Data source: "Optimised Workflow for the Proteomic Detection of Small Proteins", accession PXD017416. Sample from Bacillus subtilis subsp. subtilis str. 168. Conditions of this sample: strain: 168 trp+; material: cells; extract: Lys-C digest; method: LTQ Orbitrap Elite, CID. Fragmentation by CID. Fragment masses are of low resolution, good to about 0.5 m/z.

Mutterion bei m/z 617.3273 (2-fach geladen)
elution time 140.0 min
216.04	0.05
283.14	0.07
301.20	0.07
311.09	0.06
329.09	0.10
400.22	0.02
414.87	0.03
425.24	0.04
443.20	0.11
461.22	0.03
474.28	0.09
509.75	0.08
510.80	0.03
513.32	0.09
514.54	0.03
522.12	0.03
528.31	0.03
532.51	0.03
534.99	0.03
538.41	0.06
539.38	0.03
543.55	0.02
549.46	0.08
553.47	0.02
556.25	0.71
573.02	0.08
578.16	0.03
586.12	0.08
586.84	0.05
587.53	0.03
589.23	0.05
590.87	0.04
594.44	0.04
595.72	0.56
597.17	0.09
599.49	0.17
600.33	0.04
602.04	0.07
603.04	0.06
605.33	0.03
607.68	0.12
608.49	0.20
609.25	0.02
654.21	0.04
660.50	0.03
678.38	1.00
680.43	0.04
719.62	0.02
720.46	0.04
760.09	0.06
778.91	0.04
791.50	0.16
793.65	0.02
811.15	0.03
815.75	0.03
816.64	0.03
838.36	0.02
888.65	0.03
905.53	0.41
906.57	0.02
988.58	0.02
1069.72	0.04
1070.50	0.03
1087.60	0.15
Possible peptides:
- (carb)-NGIDIGFDLVK (80%)
Fragment annotation:
| m/z | ion |
|---|---|
| 474.28 | y4+ |
| 678.38 | y6+ +GF |
| 791.50 | y7+ +I |
| 443.20 | b4+ |
| 556.25 | b5+ +I |
| 988.58 | b9+ |
| 1087.60 | b10+ +V |
| 311.09 | b3-NH3+ |
| 425.24 | b4-H2O+ |
| 528.31 | a5+ |
| 608.49 | precursor-H2O++ |